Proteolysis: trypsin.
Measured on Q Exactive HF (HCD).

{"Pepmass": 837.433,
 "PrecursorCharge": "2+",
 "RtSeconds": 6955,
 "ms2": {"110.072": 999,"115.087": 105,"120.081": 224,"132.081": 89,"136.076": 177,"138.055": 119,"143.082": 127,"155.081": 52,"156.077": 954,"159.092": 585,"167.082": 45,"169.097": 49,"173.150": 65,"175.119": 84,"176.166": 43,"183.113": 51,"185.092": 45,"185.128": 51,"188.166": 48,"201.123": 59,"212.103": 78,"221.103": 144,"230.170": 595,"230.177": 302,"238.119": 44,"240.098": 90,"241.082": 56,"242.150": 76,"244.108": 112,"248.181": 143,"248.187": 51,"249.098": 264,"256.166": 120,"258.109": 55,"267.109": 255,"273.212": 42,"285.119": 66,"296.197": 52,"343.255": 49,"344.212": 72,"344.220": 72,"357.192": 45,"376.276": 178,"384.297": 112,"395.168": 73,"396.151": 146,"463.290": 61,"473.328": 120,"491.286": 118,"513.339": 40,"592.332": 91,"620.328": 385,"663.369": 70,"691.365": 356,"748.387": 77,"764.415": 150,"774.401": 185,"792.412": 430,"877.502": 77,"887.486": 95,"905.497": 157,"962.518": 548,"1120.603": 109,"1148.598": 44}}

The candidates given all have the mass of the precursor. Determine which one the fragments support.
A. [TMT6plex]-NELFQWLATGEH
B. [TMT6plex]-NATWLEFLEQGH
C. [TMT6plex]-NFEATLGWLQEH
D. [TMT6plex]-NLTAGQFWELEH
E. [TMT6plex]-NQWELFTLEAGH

C
Matches (b and y ions) = 3 for A, 2 for B, 10 for C, 3 for D and 3 for E.

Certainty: firm
Peak labels: 110.072 immonium H | 120.081 immonium F | 156.077 y1 | 159.092 immonium W | 230.170 intact tag | 240.098 int(QE-H2O) | 242.150 int(LQ) | 244.108 int(GW) | 258.109 int(QE) | 267.109 y2-H2O | 285.119 y2 | 344.212 b1 | 357.192 int(LGW) | 395.168 y3-H2O | 396.151 y3-NH3 | 463.290 a2 | 491.286 b2 | 592.332 a3 | 620.328 b3 | 663.369 a4 | 691.365 b4 | 764.415 a5 | 774.401 b5-H2O | 792.412 b5 | 877.502 a6 | 887.486 b6-H2O | 905.497 b6 | 962.518 b7 | 1120.603 a8 | 1148.598 b8